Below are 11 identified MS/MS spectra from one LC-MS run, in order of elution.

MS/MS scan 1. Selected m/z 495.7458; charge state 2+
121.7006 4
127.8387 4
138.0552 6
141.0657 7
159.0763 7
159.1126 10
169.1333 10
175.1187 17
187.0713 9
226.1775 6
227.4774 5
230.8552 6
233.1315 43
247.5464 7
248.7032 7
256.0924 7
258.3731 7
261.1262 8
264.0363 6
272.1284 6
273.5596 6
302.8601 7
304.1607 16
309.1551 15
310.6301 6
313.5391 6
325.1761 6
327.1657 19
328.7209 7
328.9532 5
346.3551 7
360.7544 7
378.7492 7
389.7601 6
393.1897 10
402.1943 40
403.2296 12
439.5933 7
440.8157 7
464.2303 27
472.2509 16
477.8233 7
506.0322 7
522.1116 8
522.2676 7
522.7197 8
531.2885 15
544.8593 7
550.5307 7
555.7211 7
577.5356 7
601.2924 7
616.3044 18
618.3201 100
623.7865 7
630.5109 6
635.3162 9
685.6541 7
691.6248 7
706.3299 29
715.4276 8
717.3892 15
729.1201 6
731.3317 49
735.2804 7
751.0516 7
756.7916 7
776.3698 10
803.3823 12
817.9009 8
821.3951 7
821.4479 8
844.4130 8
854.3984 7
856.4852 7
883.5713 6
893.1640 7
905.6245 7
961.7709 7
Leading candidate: EGSVSQVER
Conf.: high, 99%
Modified residues: none
From protein: Uncharacterized protein (CHLRE_16g684900v5, A0A2K3CUT5)
Precursor neutral mass: 989.477 Da
Ions assigned:
a2 159.0763
y1 175.1187
b2 187.0713
b3-H2O 256.0924
y2 304.1607
y3 403.2296
y4 531.2885
y5-NH3 601.2924
y5 618.3201
y6 717.3892
y8-NH3 844.4130

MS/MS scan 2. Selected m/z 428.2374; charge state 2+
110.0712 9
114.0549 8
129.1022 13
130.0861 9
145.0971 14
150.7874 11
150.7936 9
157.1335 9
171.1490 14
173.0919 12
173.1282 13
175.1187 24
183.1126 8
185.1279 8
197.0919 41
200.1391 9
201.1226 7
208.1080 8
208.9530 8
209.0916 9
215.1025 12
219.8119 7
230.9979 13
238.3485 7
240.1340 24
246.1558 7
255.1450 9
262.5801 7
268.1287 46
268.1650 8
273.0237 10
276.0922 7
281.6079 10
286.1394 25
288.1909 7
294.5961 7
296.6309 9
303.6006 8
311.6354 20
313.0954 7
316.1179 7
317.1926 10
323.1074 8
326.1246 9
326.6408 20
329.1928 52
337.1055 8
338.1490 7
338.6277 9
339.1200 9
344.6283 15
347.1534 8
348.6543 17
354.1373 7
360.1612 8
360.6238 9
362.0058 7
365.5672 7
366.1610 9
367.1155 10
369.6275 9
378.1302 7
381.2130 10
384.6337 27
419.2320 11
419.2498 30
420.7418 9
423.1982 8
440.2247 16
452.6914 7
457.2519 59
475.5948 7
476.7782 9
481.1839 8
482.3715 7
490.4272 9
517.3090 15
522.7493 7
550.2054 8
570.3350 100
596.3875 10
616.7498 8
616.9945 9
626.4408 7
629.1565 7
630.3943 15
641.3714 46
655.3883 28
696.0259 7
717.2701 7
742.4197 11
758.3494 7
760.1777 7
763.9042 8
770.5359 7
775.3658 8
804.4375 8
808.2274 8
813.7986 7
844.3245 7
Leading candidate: (+42.01)-ATALQGPR
Conf.: high, 99%
Modified residues: acetylation on the N-terminus
From protein: T-complex protein 1 subunit alpha (CHLRE_10g439100v5, A8IIP9)
Precursor neutral mass: 854.460 Da
Ions assigned:
b1 114.0549
y1 175.1187
b2-H2O 197.0919
b2 215.1025
y2-NH3 255.1450
b3-H2O 268.1287
b3 286.1394
y3 329.1928
b4-H2O 381.2130
parent-H2O²⁺ 419.2320
y4-NH3 440.2247
y4 457.2519
y5 570.3350
y6 641.3714
y7 742.4197

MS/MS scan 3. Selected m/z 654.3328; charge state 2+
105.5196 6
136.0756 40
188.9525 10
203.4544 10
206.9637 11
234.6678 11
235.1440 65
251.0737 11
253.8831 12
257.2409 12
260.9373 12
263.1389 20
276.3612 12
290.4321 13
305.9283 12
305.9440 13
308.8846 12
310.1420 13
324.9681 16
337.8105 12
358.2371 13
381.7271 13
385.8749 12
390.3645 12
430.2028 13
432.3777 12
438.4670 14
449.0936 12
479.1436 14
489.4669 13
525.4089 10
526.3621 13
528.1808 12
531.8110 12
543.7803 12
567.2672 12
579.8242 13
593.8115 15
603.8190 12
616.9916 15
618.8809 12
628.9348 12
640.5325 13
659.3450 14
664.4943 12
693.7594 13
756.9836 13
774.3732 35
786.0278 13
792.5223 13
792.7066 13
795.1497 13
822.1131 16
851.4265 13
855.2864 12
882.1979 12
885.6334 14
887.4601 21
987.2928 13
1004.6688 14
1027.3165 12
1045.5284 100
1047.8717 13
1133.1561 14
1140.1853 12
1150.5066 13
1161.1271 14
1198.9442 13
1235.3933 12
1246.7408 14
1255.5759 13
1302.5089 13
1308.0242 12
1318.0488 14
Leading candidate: YVSAIDQQVER
Conf.: fairly high, 90%
Modified residues: none
From protein: Intraflagellar transport particle protein IFT20 (IFT20, Q8LLV9)
Precursor neutral mass: 1306.651 Da
Ions assigned:
imm. Y 136.0756
a2 235.1440
b2 263.1389
y5 659.3450
y6 774.3732
y7 887.4601
y9 1045.5284

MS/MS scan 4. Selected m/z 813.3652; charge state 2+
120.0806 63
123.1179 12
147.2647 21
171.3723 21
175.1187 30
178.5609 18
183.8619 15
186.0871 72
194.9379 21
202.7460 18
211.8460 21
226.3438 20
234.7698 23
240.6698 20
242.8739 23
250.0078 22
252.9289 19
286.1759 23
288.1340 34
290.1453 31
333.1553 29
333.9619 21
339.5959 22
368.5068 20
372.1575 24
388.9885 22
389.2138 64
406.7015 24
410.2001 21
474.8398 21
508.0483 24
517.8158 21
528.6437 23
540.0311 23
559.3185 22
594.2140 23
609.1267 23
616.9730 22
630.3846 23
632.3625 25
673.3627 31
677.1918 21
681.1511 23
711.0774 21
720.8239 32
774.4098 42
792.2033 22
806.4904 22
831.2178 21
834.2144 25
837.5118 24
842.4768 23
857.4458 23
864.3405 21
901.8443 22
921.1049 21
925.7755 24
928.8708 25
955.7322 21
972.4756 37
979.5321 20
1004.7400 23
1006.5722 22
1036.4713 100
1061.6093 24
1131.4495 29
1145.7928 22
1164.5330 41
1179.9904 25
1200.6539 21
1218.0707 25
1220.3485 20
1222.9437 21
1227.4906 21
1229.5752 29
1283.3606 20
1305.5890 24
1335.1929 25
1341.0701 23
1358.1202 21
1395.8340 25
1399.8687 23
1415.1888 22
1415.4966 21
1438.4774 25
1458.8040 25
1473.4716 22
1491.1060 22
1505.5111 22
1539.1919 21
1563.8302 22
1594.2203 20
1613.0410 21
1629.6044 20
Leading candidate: ANFEGADM(+15.99)TNAVVDR
Conf.: high, 99%
Modified residues: oxidation on M8
From protein: Thylakoid lumenal 17.4 kDa protein, chloroplastic (CHLRE_09g404000v5, A0A2K3DCL9)
Precursor neutral mass: 1624.716 Da
Ions assigned:
imm. F 120.0806
y1 175.1187
b2 186.0871
y2 290.1453
b3 333.1553
y3 389.2138
y5 559.3185
y6 673.3627
y13²⁺ 720.8239
y7 774.4098
y8-CH4SO 857.4458
y9-CH4SO 972.4756
y9 1036.4713
y11 1164.5330
y12-CH4SO 1229.5752

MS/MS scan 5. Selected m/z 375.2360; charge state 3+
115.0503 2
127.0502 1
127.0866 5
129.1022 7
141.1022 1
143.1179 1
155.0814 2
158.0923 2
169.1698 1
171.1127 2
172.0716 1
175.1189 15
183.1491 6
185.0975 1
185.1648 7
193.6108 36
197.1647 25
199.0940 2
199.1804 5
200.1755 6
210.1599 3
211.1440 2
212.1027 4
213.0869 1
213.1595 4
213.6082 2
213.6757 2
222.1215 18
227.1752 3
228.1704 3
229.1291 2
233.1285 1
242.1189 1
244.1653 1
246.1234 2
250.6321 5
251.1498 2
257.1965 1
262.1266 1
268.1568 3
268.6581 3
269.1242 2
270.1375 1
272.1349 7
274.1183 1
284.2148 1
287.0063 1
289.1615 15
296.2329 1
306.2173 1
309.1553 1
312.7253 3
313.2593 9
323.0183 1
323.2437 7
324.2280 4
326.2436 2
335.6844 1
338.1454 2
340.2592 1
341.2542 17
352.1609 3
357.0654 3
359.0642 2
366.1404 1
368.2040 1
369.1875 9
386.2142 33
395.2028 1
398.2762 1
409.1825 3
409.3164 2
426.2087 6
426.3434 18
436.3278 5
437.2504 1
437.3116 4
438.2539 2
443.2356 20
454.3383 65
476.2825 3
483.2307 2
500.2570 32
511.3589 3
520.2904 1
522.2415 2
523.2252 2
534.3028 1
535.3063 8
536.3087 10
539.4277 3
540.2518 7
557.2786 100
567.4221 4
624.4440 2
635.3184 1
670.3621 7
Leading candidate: KVLILGGGPNR
Conf.: high, 99%
Modified residues: none
From protein: Carbamoyl phosphate synthase arginine-specific large chain, chloroplastic (CHLRE_08g358580v5, A0A2K3DGA4)
Precursor neutral mass: 1122.686 Da
Ions assigned:
internal GG 115.0503
internal GP-CO 127.0866
internal LG-CO 143.1179
internal GP 155.0814
y1-NH3 158.0923
internal LG 171.1127
internal GGG 172.0716
y1 175.1189
y3-NH3²⁺ 185.0975
internal VL-CO 185.1648
y3²⁺ 193.6108
internal LI-CO 199.1804
a2 200.1755
b2-H2O 210.1599
b2-NH3 211.1440
internal PN 212.1027
internal VL 213.1595
y4-NH3²⁺ 213.6082
y4²⁺ 222.1215
internal LI 227.1752
b2 228.1704
y5-NH3²⁺ 242.1189
y5²⁺ 250.6321
internal GPN 269.1242
y2-NH3 272.1349
b5²⁺ 284.2148
y2 289.1615
b6²⁺ 312.7253
a3 313.2593
b3-H2O 323.2437
b3-NH3 324.2280
internal VLI 326.2436
y7²⁺ 335.6844
internal LIL 340.2592
b3 341.2542
y3-H2O 368.2040
y3-NH3 369.1875
y3 386.2142
y4-NH3 426.2087
a4 426.3434
b4-H2O 436.3278
b4-NH3 437.3116
y4 443.2356
b4 454.3383
y5-NH3 483.2307
y5 500.2570
a5 539.4277
y6-NH3 540.2518
y6 557.2786
b5 567.4221
b6 624.4440
y7 670.3621

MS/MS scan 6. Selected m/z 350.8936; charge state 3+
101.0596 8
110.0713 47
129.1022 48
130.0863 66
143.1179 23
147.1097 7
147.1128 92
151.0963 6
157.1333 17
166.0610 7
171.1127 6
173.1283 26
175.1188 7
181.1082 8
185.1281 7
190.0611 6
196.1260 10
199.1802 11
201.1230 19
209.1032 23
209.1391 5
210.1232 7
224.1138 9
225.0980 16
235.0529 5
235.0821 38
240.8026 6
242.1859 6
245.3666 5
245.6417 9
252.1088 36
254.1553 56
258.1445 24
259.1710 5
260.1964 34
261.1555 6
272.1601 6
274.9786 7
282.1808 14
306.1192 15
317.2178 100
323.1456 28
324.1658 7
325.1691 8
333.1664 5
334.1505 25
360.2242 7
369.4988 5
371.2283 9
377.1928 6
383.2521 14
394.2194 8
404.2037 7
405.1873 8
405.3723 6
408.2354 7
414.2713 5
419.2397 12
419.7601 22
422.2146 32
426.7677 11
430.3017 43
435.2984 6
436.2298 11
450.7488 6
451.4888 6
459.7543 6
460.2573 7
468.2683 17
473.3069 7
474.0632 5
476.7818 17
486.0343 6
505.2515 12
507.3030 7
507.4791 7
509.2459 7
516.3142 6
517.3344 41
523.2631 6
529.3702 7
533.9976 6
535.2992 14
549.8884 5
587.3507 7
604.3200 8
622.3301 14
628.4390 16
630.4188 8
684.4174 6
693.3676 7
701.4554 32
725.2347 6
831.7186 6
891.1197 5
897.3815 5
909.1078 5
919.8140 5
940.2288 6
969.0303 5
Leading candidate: VVSHVVIGLK
Conf.: high, 99%
Modified residues: none
From protein: RuvB-like helicase (CHLRE_09g414050v5, A8J4W8)
Precursor neutral mass: 1049.659 Da
Ions assigned:
imm. H 110.0713
y1-H2O 129.1022
y1-NH3 130.0863
y1 147.1128
y2-H2O 242.1859
y2 260.1964
y3 317.2178
internal VSH 324.1658
y7²⁺ 383.2521
y8²⁺ 426.7677
y4 430.3017
y5 529.3702
y6 628.4390

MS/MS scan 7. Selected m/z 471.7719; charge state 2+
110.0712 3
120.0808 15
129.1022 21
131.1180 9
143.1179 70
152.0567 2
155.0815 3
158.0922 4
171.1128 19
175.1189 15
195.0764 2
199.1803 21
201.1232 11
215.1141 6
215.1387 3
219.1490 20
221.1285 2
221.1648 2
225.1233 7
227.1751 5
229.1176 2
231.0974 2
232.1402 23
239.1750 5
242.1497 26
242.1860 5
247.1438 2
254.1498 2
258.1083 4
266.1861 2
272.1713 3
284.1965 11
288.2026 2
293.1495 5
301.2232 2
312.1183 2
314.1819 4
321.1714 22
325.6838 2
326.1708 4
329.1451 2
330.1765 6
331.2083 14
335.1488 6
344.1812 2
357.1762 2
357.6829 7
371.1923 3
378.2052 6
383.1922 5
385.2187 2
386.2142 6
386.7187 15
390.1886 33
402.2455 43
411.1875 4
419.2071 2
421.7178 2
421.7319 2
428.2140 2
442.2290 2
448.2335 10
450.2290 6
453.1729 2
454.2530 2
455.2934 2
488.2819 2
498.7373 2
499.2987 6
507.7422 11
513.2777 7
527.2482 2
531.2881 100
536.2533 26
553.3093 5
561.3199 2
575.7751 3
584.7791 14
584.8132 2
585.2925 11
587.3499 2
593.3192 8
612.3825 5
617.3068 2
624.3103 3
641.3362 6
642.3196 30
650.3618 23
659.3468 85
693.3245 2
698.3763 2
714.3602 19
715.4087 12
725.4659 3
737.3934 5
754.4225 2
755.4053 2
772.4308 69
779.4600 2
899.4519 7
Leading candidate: GILQEAVGR
Conf.: high, 99%
Modified residues: none
From protein: Alpha-amylase (CHLRE_08g362450v5, A0A2K3DGK5)
Precursor neutral mass: 941.529 Da
Ions assigned:
a2 143.1179
y1-NH3 158.0922
b2 171.1128
y1 175.1189
internal IL-CO 199.1803
y2-NH3 215.1141
internal IL 227.1751
y2 232.1402
internal LQ 242.1497
internal QE 258.1083
b3-H2O 266.1861
b3 284.1965
y3-NH3 314.1819
y6-H2O²⁺ 321.1714
internal QEA 329.1451
y6²⁺ 330.1765
y3 331.2083
internal EAVG 357.1762
internal LQE 371.1923
y7-NH3²⁺ 378.2052
y4-NH3 385.2187
y7²⁺ 386.7187
y4 402.2455
internal QEAV 428.2140
internal LQEA 442.2290
y5-H2O 513.2777
y5 531.2881
y6-H2O 641.3362
y6-NH3 642.3196
y6 659.3468
y7-H2O 754.4225
y7-NH3 755.4053
y7 772.4308
Likely interfering peptide: ESLLLNPR, 2+, precursor 471.27. Ions: y2 272.1713, y3 386.2142, y4 499.2987, y5 612.3825, y6 725.4659

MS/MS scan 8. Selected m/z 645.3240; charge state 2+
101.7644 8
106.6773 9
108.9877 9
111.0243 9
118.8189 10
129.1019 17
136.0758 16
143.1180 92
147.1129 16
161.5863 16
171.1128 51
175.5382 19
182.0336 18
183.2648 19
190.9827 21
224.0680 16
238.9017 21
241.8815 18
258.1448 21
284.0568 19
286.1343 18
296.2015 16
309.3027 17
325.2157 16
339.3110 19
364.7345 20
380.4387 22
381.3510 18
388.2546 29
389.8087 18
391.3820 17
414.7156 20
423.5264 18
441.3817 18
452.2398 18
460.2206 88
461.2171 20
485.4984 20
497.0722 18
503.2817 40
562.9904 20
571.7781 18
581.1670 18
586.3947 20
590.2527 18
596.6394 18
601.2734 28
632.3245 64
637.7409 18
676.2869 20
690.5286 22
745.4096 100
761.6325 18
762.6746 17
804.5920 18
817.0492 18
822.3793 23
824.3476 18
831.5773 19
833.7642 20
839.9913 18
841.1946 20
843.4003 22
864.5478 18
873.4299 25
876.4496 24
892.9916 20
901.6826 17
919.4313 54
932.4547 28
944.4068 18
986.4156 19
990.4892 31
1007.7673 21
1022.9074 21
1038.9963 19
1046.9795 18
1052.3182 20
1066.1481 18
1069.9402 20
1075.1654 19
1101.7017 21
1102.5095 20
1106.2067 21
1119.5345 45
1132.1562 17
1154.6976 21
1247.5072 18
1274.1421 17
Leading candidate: AVENMIEDLQK
Conf.: high, 99%
Modified residues: none
From protein: Uncharacterized protein (CHLRE_12g551900v5, A8IYJ5)
Precursor neutral mass: 1288.633 Da
Ions assigned:
y1-H2O 129.1019
a2 143.1180
y1 147.1129
b2 171.1128
y2-NH3 258.1448
y3 388.2546
y4 503.2817
y5 632.3245
y6 745.4096
y7 876.4496
y8 990.4892
y9-NH3 1102.5095
y9 1119.5345

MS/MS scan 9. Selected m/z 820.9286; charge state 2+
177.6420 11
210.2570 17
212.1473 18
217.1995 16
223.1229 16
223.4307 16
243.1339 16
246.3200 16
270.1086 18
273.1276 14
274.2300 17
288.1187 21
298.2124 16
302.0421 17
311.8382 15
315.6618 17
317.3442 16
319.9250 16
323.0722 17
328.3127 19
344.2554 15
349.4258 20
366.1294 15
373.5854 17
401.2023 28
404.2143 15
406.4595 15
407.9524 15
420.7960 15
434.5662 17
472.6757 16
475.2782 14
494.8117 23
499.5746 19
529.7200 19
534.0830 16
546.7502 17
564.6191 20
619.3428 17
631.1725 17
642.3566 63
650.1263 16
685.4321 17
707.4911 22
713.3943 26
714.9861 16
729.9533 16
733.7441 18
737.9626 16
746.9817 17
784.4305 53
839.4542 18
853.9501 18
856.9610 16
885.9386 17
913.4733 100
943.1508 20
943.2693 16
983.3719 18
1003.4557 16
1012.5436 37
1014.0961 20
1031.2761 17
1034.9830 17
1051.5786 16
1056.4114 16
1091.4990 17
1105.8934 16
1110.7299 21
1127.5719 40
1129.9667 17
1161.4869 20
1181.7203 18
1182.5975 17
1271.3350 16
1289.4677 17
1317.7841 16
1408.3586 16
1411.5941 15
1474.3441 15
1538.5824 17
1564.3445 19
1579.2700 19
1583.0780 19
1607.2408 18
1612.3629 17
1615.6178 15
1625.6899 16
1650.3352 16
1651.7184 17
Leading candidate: ASELLDVEAAPAAEVR
Conf.: high, 99%
Modified residues: none
From protein: Uncharacterized protein (CHLRE_12g507550v5, A0A2K3D2U2)
Precursor neutral mass: 1639.843 Da
Ions assigned:
b3-H2O 270.1086
b3 288.1187
b4 401.2023
y6 642.3566
y7 713.3943
y8 784.4305
y9 913.4733
y10 1012.5436
y11 1127.5719

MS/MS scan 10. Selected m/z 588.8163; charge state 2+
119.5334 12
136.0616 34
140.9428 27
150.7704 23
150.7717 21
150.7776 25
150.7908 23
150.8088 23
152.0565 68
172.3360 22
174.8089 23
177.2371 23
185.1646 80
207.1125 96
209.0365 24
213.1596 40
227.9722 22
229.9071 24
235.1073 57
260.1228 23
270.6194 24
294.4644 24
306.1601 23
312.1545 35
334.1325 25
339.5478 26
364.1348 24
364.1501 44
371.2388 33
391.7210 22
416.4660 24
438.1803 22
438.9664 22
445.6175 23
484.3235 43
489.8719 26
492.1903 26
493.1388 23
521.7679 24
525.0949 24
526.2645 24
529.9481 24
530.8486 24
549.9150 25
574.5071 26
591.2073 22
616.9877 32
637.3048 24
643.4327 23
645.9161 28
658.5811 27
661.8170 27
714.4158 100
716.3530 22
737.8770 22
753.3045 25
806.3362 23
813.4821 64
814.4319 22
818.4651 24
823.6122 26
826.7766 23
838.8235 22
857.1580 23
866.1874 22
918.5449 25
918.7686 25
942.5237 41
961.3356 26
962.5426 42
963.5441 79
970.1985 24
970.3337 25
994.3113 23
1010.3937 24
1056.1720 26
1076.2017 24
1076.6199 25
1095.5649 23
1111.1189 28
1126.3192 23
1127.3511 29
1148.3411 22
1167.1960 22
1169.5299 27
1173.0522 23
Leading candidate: SFEVTELPVR
Conf.: high, 99%
Modified residues: none
From protein: Coatomer subunit beta' (CHLRE_02g118500v5, A8JGS8)
Precursor neutral mass: 1175.618 Da
Ions assigned:
a2 207.1125
b2 235.1073
b3 364.1501
y3 371.2388
y4 484.3235
y6 714.4158
y7 813.4821
y8 942.5237

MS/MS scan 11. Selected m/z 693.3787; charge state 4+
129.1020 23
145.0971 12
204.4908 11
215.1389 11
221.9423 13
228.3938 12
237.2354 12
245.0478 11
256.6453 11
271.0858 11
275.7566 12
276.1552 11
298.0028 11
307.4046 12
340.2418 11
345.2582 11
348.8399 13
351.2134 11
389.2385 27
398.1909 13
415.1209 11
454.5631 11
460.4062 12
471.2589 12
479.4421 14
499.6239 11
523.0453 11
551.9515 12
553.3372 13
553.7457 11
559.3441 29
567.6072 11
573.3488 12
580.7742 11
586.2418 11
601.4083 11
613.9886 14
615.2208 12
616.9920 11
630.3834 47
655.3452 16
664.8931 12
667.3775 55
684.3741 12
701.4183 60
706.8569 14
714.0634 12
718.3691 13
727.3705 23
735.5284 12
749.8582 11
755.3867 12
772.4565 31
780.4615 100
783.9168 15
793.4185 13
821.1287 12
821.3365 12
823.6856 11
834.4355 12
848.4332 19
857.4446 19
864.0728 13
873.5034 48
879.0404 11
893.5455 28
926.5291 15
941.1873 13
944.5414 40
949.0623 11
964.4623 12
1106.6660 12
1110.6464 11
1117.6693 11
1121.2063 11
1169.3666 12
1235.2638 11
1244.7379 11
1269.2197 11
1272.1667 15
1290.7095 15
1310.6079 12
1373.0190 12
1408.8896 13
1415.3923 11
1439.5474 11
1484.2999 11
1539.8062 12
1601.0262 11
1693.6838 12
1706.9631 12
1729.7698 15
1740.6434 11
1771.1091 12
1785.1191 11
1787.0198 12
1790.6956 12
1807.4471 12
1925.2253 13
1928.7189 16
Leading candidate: AGVKPDVILM(+15.99)GTGSELELATAAAGILEK
Conf.: fairly high, 90%
Modified residues: oxidation on M10
From protein: transketolase (CHLRE_02g080200v5, A8IAN1)
Precursor neutral mass: 2769.486 Da
Ions assigned:
y1-H2O 129.1020
y2 276.1552
y7²⁺ 351.2134
y3 389.2385
y5 559.3441
y6 630.3834
b7 667.3775
y7 701.4183
b15-H2O²⁺ 727.3705
y8 772.4565
b8 780.4615
b16-H2O²⁺ 783.9168
b17-H2O²⁺ 848.4332
b17²⁺ 857.4446
y9 873.5034
b9 893.5455
y10-H2O 926.5291
y10 944.5414

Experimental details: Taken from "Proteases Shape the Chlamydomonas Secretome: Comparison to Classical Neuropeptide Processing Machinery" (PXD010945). The sample was obtained from Chlamydomonas reinhardtii. Sample conditions: material: soluble secretome of mating gametes; extract: SDS-PAGE gel slice, tryptic digest. Protein cleavage by trypsin. Instrument: Orbitrap Fusion.